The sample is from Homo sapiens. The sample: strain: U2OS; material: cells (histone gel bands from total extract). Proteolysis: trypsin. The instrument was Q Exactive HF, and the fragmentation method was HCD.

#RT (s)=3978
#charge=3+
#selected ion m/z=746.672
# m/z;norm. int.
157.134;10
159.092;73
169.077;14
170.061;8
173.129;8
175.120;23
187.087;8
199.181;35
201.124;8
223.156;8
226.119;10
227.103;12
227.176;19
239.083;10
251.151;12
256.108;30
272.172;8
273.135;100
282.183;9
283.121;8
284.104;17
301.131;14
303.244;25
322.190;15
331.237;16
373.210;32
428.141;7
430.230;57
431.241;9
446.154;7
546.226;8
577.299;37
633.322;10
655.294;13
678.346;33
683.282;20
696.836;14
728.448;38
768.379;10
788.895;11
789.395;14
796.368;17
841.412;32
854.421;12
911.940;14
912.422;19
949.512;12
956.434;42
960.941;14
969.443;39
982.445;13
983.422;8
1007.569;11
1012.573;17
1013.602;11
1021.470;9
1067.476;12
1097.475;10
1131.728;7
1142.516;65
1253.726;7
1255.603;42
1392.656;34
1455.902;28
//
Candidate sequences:
1) NWDDMK(prop)HLWDYTFGPEK (fairly high, 90%)
Modifications: propionylation on K6; Chemical formula: C104H140N24O30S; Explained intensity: 59%; Taxon: Homo sapiens; Measured neutral mass: 2236.994 Da
Marked peaks:
ion	m/z
imm(W)	159.092
int. HL-28	223.156
int. PE	227.103
int. HL	251.151
a2	273.135
b2-18	283.121
b2-17	284.104
b2	301.131
int. K(prop)H	322.190
y3	373.210
y4	430.230
int. DDMK(prop)	546.226
y5	577.299
y6	678.346
y11^2+	696.836
y12^2+	788.895
y12^2+ iso1	789.395
y7	841.412
y13^2+	854.421
y14^2+	911.940
y8	956.434
y15-17^2+	960.941
y15^2+	969.443
y9	1142.516
y10	1255.603
y11	1392.656